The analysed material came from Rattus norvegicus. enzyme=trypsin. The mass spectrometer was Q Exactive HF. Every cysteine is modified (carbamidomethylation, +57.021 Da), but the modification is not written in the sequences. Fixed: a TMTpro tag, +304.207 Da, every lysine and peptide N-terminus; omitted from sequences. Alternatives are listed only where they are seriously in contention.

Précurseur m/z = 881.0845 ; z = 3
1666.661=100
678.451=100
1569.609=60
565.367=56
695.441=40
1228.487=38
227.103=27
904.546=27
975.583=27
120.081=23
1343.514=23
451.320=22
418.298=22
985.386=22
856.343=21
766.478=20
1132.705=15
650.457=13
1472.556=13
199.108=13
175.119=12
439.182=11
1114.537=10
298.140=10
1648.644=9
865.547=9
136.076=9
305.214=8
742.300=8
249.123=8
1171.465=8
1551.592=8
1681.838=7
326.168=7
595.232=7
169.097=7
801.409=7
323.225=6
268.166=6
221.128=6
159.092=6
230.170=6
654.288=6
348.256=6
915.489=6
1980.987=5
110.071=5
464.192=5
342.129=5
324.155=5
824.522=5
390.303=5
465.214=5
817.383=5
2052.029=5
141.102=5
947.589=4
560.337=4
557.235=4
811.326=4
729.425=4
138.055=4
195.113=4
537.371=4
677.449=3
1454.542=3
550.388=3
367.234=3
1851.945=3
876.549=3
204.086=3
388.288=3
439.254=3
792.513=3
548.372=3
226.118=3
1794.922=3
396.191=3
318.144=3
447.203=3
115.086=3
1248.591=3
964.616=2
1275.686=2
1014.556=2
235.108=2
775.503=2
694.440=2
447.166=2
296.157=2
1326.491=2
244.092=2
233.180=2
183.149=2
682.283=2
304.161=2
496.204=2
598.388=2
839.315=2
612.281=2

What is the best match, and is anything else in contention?
1. LFIPEAPPEDGWENFMCER - almost certain, 99%

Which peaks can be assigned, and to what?
1666.66 is y13+ | 678.45 is b3+ | 1569.61 is y12+ | 565.37 is b2+ | 1228.49 is y9+ | 227.10 is int PE | 904.55 is b5+ | 975.58 is b6+ | 120.08 is imm. F | 1343.51 is y10+ | 418.30 is b1+ | 985.39 is y7+ | 856.34 is y6+ | 650.46 is a3+ | 1472.56 is y11+ | 199.11 is int PE-CO | 175.12 is y1+ | 439.18 is int PPED | 298.14 is int PEA | 1648.64 is y13-H2O+ | 305.21 is whole tag | 742.30 is y5+ | 1171.47 is y8+ | 1551.59 is y12-H2O+ | 595.23 is y4+ | 169.10 is int AP | 159.09 is imm. W | 464.19 is y3+ | 342.13 is int PED | 324.16 is int PPE | 390.30 is a1+ | 141.10 is int AP-CO | 947.59 is a6+ | 195.11 is int PP | 537.37 is a2+ | 1454.54 is y11-H2O+ | 876.55 is a5+ | 775.50 is b4+ | 447.17 is y3-NH3+ | 1326.49 is y10-NH3+ | 244.09 is int EN | 682.28 is int PPEDGW | 304.16 is y2+ | 496.20 is int PPEDG | 839.32 is y6-NH3+

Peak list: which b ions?
b1, b2, b3, b4, b5 and b6.